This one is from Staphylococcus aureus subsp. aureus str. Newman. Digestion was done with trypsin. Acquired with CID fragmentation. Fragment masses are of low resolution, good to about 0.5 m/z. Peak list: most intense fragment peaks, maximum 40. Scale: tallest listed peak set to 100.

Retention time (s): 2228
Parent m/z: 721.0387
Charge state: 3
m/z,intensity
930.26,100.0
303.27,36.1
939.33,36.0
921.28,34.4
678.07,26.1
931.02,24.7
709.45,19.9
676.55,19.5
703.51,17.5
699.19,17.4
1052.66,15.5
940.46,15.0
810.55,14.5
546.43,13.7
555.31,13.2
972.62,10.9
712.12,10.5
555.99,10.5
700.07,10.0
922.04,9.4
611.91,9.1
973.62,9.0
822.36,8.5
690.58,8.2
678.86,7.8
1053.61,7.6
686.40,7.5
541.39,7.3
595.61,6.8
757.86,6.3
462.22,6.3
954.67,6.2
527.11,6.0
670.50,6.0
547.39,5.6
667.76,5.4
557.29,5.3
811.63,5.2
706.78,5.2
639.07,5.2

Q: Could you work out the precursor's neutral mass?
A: Result 2160.094 Da; calc: (m/z − 1.00728) × 3.

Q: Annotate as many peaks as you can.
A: y(2) = 303.27, y(6) = 810.55, y(8) = 1052.66, y(9)++ = 595.61, y(10)++ = 639.07, y(17)+++ = 678.07, b(5) = 557.29, b(6) = 670.50, b(9) = 972.62, b(10)++ = 555.31, b(11)++ = 611.91, b(12)++ = 676.55, b(13)++ = 757.86, b(14)++ = 822.36, b(16)++ = 930.26, b(9)-H2O = 954.67, b(10)-H2O++ = 546.43, b(16)-H2O++ = 921.28, y(6) 13C = 811.63, y(8) 13C = 1053.61

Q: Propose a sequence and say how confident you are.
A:
1. ERGITINTSHIEYQTDKR | high

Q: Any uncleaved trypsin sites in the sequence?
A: 2, namely after R2 and K17.